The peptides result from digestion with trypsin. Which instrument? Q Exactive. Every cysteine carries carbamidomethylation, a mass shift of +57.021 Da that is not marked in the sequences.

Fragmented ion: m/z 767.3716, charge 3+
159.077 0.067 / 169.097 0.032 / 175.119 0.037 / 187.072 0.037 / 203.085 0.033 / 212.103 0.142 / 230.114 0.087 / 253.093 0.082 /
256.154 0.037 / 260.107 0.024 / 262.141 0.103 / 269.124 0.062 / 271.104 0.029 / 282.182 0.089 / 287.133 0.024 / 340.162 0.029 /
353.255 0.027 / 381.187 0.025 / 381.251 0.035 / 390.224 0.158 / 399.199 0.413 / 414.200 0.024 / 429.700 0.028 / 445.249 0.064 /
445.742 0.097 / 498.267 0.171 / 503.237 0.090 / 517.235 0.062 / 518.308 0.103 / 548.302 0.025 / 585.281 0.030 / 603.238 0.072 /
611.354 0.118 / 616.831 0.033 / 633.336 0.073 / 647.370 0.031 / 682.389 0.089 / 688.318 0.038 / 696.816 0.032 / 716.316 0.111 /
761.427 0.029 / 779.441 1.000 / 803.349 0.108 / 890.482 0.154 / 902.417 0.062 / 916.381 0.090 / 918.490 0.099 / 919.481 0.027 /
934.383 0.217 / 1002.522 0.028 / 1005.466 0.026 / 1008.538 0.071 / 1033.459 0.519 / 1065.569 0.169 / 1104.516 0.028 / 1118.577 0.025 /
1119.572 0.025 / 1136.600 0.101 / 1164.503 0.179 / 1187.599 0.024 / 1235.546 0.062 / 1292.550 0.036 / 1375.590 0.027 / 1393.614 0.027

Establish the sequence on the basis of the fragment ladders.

The precursor at m/z 767.3716 with charge 3+ has a neutral mass of 2299.093 Da.

Stepping through the y ions from the C-terminus, beginning from water plus a proton (19.018):
y2 262.141: +243.123 = a mass that would fit D + K, or R + S
y3 399.199: +137.058 = H
y4 498.267: +99.068 = V
y5 611.354: +113.087 = L/I
y6 682.389: +71.035 = A
y7 779.441: +97.052 = P
y9 1008.538: +229.097 = a mass that would fit Q + T
y10 1065.569: +57.031 = G
y11 1136.600: +71.031 = A
From: last y ion; to: whole peptide (MH+); difference: 1163.50 = a stretch of undetermined residues

b ladder as read from the N-terminus, with a proton (1.007) as the base:
b? 603.238: +602.231 = a stretch of undetermined residues
b? 716.316: +113.078 = L/I
b? 803.349: +87.033 = S
b? 934.383: +131.034 = M
b? 1033.459: +99.076 = V
b? 1164.503: +131.044 = M
b? 1235.546: +71.043 = A
b? 1292.550: +57.004 = G
b? 1393.614: +101.064 = T

b 1393.614 plus y 779.441 differs from the neutral mass plus two protons by 128.05 = Q

So far the sequence reads [602.231]LSMVMAGTQPALVH[243.123], with masses in place of the unread parts. L stands for leucine or isoleucine, which have the same mass.

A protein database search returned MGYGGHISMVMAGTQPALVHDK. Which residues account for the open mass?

MGYGGH accounts for the 602.231 gap (calc. 602.227).
DK accounts for the 243.123 gap (calc. 243.122).
The peptide's calculated mass is 2299.091 Da.

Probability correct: 0.99
Peak assignments: {"159.077": "int. GT", "169.097": "int. PA", "203.085": "int. MA", "212.103": "int. TQ-18", "230.114": "int. TQ", "253.093": "int. HD", "260.107": "int. MAG", "262.141": "y2", "269.124": "int. GTQ-18", "282.182": "int. PAL", "287.133": "int. GTQ", "381.187": "y3-18", "381.251": "int. PALV", "390.224": "y7(2+)", "399.199": "y3", "445.249": "y8-18(2+)", "445.742": "y8-17(2+)", "498.267": "y4", "517.235": "b10(2+)", "518.308": "int. PALVH", "603.238": "b6", "611.354": "y5", "633.336": "int. PALVHD", "682.389": "y6", "716.316": "b7", "761.427": "y7-18", "779.441": "y7", "803.349": "b8", "890.482": "y8-17", "916.381": "b9-18", "934.383": "b9", "1005.466": "a10", "1008.538": "y9", "1033.459": "b10", "1065.569": "y10", "1118.577": "y11-18", "1119.572": "y11-17", "1136.600": "y11", "1164.503": "b11", "1235.546": "b12", "1292.550": "b13", "1375.590": "b14-18", "1393.614": "b14"}